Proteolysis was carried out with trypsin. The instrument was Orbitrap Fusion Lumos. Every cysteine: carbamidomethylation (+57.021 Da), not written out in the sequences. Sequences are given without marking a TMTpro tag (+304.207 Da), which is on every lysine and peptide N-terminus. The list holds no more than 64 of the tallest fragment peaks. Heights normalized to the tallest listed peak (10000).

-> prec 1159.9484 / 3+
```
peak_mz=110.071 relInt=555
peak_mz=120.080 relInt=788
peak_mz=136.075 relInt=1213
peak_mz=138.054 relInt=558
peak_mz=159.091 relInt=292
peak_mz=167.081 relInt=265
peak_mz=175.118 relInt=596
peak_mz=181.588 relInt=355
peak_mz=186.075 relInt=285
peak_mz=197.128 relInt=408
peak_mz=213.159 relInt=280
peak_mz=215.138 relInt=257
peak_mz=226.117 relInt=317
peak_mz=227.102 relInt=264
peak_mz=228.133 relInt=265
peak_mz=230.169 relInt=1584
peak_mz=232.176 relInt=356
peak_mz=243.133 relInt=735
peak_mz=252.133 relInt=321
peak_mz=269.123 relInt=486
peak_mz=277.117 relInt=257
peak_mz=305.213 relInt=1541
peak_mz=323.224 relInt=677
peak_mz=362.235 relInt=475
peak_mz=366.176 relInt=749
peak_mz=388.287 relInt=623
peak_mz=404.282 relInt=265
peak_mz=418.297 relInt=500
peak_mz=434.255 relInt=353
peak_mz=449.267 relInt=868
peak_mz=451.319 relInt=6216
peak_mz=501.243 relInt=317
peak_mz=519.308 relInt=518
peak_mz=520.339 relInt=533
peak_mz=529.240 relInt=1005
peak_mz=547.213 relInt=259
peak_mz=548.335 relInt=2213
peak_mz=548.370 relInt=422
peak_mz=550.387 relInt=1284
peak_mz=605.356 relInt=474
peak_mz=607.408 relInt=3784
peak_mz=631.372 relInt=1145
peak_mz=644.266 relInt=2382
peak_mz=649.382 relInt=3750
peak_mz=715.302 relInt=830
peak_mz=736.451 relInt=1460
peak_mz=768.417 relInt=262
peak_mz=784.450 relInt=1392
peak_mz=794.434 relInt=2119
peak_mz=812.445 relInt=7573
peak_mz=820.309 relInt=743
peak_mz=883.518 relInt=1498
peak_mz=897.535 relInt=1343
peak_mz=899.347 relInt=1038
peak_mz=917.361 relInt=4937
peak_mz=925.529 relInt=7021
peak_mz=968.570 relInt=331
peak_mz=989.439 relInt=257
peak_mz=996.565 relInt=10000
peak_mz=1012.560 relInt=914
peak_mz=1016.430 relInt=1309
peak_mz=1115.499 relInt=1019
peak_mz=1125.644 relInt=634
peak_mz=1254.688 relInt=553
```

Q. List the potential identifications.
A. GSVTYIAPPGNYDASDVVLELEFEGVK
Confidence: almost certain, 99%
Other contenders: none

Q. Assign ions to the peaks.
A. 451.319 -> y1 +K, 550.387 -> y2 +V, 607.408 -> y3 +G, 736.451 -> y4 +E, 883.518 -> y5 +F, 1012.560 -> y6 +E, 1125.644 -> y7 +L, 1254.688 -> y8 +E, 362.235 -> b1 +G, 449.267 -> b2 +S, 548.335 -> b3 +V, 649.382 -> b4 +T, 812.445 -> b5 +Y, 925.529 -> b6 +I, 996.565 -> b7 +A, 631.372 -> b4-H2O, 794.434 -> b5-H2O, 520.339 -> a3, 784.450 -> a5, 897.535 -> a6, 968.570 -> a7, 213.159 -> internal VL, 215.138 -> internal LE-CO, 243.133 -> internal LE, 252.133 -> internal PPG, 269.123 -> internal PGN, 277.117 -> internal EF, 366.176 -> internal PPGN, 529.240 -> internal PPGNY, 547.213 -> internal PGNYD, 644.266 -> internal PPGNYD, 120.080 -> imm(F), 136.075 -> imm(Y), 305.213 -> intact tag

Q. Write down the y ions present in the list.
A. y1, y2, y3, y4, y5, y6, y7 and y8.

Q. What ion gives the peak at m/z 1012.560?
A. Ion: y6. m/z: 1012.560. Corresponds to the last 6 residues (EFEGVK), charge 1+.